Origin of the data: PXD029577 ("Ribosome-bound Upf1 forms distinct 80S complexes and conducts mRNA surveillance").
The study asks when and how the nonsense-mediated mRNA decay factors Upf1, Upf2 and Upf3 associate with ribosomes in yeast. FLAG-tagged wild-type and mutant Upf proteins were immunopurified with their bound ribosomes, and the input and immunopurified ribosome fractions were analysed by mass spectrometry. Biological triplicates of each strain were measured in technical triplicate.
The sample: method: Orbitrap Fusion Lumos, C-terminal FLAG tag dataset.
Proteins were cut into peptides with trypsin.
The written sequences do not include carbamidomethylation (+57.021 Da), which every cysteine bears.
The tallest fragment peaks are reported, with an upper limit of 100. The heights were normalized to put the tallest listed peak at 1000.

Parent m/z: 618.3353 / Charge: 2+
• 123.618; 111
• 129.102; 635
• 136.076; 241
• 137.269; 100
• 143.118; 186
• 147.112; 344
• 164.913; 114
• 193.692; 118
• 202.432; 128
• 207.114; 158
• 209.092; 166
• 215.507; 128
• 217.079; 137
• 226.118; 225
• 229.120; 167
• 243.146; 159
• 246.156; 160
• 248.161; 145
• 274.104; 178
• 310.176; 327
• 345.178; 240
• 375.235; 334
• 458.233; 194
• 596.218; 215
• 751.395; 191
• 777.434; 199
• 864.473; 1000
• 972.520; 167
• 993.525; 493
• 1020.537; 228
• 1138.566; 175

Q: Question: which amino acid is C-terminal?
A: K (lysine).

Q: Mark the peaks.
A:
mz,ion
147.11,y1 +K
310.18,y2 +Y
751.40,y6
864.47,y7 +L
993.53,y8 +E
243.15,b2 +NK
129.10,y1-H2O
226.12,b2-NH3
229.12,int(DL)
136.08,imm. Y

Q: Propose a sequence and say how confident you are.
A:
  NKELNDLVYK (firm)